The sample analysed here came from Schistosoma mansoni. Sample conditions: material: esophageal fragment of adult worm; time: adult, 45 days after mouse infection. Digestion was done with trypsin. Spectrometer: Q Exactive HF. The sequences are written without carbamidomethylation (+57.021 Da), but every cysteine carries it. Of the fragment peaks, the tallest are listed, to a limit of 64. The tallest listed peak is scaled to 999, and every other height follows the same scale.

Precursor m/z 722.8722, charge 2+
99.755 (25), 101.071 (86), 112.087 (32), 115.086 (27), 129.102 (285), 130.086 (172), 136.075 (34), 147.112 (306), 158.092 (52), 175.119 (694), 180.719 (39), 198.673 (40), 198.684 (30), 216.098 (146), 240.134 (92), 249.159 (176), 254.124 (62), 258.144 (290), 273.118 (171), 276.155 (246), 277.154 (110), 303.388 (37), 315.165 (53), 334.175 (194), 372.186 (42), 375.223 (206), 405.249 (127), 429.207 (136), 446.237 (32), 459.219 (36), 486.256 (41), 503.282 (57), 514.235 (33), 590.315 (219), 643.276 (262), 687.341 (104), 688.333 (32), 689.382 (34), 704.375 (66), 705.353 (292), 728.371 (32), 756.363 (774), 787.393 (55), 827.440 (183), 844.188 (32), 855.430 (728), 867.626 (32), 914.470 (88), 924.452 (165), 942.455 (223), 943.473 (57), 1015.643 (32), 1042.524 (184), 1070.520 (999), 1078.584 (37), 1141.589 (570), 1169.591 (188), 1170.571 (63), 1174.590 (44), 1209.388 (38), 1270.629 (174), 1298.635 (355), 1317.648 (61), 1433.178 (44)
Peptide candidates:
1. NRNEELVSQVEK [confident]
Modifications: none
Elemental formula: C59H101N19O23
Error: -1.3 ppm
Share of listed intensity explained: 70%
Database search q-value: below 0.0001
Measured neutral mass: 1443.730 Da
Stretches of unproven order: N1-R2, N3-E4
Identified fragments: {"immonium Q": 101.071, "immonium R-NH3": 112.087, "y1-H2O+": 129.102, "y1-NH3+": 130.086, "y1+": 147.112, "int(SQ)": 216.098, "b2-NH3+": 254.124, "y2-H2O+": 258.144, "y2+": 276.155, "int(VSQ)": 315.165, "y3+": 375.223, "y4-NH3+": 486.256, "y4+": 503.282, "b4+": 514.235, "y5+": 590.315, "b5+": 643.276, "y6+": 689.382, "a6+": 728.371, "b6+": 756.363, "a7+": 827.440, "b7+": 855.430, "a8+": 914.470, "b8-H2O+": 924.452, "b8+": 942.455, "a9+": 1042.524, "b9+": 1070.520, "a10+": 1141.589, "b10+": 1169.591, "y10+": 1174.590, "a11+": 1270.629, "b11+": 1298.635}